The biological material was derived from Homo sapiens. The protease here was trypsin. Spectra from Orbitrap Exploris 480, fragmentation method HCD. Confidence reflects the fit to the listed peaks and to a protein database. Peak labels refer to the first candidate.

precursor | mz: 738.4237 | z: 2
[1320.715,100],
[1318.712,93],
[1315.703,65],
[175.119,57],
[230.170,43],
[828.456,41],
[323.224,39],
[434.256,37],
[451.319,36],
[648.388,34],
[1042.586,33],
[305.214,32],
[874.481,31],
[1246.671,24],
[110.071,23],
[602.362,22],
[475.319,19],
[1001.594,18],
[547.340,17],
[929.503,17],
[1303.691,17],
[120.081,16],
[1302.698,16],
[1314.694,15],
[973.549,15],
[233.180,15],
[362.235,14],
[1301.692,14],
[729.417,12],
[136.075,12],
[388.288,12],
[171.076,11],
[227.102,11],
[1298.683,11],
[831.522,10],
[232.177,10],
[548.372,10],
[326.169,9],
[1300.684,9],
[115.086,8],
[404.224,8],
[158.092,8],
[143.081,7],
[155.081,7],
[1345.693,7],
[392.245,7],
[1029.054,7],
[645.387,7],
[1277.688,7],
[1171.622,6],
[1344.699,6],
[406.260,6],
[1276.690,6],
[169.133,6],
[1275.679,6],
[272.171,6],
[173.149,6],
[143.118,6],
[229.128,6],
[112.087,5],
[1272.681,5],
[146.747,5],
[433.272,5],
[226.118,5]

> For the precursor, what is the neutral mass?
Multiplying (m/z − 1.00728) by 2 gives a neutral mass of 1474.833 Da.

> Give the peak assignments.
175.12 = y1, 828.46 = y8, 434.26 = b1, 648.39 = b3, 1042.59 = y10, 305.21 = whole tag, 874.48 = b5, 602.36 = y6, 547.34 = b2, 929.50 = y9, 973.55 = b6, 729.42 = p-18^2+, 326.17 = PQ[Deamidated]V internal, 404.22 = y4, 158.09 = y1-17, 406.26 = a1, 229.13 = y2-17, 112.09 = imm. R-17

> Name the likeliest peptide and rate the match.
[TMTpro]-ELTPQ[Deamidated]VVSAAR (0.98)

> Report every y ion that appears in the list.
y1, y4, y6, y8, y9 and y10.

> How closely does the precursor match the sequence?
Theoretical m/z 738.4231; mass error +0.8 ppm.

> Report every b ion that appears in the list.
b1, b2, b3, b5 and b6.